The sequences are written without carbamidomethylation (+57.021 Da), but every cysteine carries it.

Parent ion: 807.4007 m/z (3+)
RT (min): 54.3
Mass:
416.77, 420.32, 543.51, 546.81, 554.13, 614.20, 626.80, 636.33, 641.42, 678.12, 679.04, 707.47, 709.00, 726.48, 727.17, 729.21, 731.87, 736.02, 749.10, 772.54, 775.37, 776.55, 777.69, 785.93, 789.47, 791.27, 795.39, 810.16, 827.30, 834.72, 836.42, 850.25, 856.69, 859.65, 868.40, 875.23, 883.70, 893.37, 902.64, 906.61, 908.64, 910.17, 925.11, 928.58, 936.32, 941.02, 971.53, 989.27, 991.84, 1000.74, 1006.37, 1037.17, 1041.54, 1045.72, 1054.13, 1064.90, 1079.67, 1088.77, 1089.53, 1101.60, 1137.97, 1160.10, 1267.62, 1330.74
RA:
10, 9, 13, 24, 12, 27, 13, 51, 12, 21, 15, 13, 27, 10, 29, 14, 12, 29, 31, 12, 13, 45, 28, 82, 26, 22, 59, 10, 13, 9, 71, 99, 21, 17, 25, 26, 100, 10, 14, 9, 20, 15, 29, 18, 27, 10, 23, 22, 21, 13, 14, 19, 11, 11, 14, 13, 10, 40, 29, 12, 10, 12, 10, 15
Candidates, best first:
- EALEELSEEVREGVTLSEAMAK [99%]
Modifications: none
Calculated monoisotopic mass: 2419.1788 Da
Share of listed intensity explained: 33%
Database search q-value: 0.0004
Species: Trichococcus patagoniensis
Peak annotations: 850.25: y8, 785.93: b14++, 836.42: b15++, 636.33: y6, 749.10: y7, 925.11: y17++, 936.32: b17++, 868.40: y16++, 989.27: y18++ or y10-NH3, 1054.13: y19++, 1006.37: y10, 1000.74: b18++, 554.13: b5-H2O

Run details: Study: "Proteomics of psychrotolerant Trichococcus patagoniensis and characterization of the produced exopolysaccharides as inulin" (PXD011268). The sample was sourced from Trichococcus patagoniensis. Sample details: strain: DSM 18806T; material: cells; treatment: growth at 30 °C; extract: French press lysate, in-gel tryptic digest; fraction: gel slice c. Digestion enzyme: trypsin. Mass spectrometer: LTQ Orbitrap. Fragmentation method: CID. MS2 resolution: low (0.5 m/z tolerance).